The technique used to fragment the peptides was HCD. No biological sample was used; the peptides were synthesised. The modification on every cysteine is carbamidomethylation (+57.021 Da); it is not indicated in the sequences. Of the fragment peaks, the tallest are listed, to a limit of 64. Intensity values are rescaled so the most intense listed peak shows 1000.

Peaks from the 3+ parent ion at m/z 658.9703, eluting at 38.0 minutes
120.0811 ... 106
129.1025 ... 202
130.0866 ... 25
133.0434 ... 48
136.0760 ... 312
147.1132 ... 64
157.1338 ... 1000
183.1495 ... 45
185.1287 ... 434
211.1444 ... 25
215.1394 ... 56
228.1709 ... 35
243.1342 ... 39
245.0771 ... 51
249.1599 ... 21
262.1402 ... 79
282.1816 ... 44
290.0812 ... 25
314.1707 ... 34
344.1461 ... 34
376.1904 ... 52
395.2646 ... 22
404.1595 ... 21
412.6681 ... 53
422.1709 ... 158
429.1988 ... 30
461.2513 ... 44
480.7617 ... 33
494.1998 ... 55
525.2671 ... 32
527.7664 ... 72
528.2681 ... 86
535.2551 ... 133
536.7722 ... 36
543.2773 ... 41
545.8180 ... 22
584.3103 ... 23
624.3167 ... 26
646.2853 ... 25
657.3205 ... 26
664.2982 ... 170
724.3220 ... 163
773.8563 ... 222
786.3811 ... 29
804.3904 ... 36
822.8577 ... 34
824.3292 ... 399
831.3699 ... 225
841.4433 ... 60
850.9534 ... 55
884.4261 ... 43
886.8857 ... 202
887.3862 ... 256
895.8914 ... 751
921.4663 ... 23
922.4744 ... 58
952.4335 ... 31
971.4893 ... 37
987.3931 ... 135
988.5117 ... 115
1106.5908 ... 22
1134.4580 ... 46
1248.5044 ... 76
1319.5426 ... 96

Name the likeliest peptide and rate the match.
ALEDVKANFYCELCDK [0.99]

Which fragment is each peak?
ion	m/z
imm. F	120.0811
y1-H2O+	129.1025
y1-NH3+	130.0866
imm. C(cam)	133.0434
imm. Y	136.0760
y1+	147.1132
a2+	157.1338
b2+	185.1287
int LE-CO	215.1394
int VK	228.1709
int LE	243.1342
int ED	245.0771
y2+	262.1402
int CE	290.0812
b3+	314.1707
int EDV	344.1461
y3-H2O+	404.1595
y6++	412.6681
y3+	422.1709
b4+	429.1988
int KANF	461.2513
y7++	494.1998
b5+	528.2681
y4+	535.2551
y5-H2O+	646.2853
y5+	664.2982
y11++	724.3220
y12++	773.8563
y13-NH3++	822.8577
y6+	824.3292
y13++	831.3699
b8+	841.4433
y14-H2O++	886.8857
y14-NH3++	887.3862
y14++	895.8914
y15++	952.4335
b9-NH3+	971.4893
y7+	987.3931
b9+	988.5117
y8+	1134.4580
y9+	1248.5044
y10+	1319.5426

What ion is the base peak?
m/z 157.1338 is assigned as a2+, that is, the first 2 residues (AL), charge 1+, minus CO.

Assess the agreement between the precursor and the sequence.
Calc. m/z 658.9694, error +1.4 ppm.

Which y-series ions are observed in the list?
y1, y2, y3, y4, y5, y6, y7, y8, y9, y10, y11, y12, y13, y14 and y15.

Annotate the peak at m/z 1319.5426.
The ion at m/z 1319.5426 is y10+, corresponding to the last 10 residues (ANFYCELCDK), charge 1+.